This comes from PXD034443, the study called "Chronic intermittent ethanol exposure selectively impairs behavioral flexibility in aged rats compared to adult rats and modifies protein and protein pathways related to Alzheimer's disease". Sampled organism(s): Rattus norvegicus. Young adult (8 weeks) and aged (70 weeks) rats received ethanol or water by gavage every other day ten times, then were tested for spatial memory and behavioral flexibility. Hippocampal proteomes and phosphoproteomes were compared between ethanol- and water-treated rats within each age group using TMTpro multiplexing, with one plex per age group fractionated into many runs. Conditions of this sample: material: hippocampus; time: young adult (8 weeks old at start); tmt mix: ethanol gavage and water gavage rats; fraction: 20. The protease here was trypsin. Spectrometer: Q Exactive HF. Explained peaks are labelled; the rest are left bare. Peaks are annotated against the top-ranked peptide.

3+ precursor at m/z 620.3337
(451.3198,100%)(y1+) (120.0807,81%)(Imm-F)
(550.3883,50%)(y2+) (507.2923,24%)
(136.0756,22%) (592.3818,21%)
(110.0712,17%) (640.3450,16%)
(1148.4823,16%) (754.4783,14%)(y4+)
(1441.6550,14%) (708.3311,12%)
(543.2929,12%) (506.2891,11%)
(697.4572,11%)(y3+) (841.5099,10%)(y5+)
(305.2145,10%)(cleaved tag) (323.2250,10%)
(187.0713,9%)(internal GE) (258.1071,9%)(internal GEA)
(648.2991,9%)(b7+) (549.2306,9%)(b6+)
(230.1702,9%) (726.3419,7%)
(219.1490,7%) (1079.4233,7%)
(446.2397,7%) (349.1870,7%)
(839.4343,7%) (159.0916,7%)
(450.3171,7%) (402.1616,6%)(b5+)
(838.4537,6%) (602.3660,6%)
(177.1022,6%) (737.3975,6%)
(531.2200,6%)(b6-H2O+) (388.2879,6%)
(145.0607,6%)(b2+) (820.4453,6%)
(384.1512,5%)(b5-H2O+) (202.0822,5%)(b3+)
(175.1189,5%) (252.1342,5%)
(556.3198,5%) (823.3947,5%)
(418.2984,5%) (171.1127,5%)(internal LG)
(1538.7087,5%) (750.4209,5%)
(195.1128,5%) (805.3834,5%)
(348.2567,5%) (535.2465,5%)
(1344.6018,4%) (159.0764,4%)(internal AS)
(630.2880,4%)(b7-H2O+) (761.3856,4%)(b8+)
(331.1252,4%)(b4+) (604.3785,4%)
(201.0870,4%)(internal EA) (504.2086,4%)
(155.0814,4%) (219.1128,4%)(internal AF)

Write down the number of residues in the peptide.
It contains 16 residues.

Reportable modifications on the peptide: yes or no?
Yes, it carries a TMTpro tag on K16.

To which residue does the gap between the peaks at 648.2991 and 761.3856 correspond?
The spacing of 113.0865 matches leucine or isoleucine (L/I), whose residue mass is 113.0841.

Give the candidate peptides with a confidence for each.
- SGGEAFVLGEASGFVK(+304.21) (0.99)